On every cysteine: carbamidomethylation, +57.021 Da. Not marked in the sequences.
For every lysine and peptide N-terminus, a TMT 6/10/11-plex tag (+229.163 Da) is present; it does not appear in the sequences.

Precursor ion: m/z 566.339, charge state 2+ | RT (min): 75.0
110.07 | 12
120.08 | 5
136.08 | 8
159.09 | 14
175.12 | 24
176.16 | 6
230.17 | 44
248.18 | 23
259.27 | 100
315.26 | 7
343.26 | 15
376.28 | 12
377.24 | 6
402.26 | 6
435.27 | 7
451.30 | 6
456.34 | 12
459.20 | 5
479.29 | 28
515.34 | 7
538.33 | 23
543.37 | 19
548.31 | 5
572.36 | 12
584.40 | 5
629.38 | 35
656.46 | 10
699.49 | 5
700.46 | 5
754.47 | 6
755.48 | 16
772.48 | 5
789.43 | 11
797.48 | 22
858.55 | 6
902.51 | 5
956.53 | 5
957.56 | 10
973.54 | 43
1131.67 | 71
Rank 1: LISIWDR (very strong, 99%)
PTMs: only the fixed ones; Elemental formula: C50[13C]4H87N12[15N]O13; Share of listed intensity explained: 36%; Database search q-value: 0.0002; Source protein: Galactose-1-phosphate uridylyltransferase (galT, P39575); Position in protein: 19-25; Measured neutral mass: 1130.663 Da
Peak identities:
1131.67 precursor
230.17 intact tag
175.12 y1
543.37 b3
343.26 b1
159.09 imm(W)
456.34 b2
789.43 y6
656.46 b4
957.56 b6
315.26 a1
459.20 y3-NH3

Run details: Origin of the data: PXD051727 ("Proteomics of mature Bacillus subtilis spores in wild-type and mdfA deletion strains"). The specimen is from Bacillus subtilis PY79. Sample conditions: strain: PY79; material: mature spores; extract: high pH reversed-phase peptide fraction; fraction: 7. Digestion: trypsin. What were the spectra measured on? Orbitrap Fusion.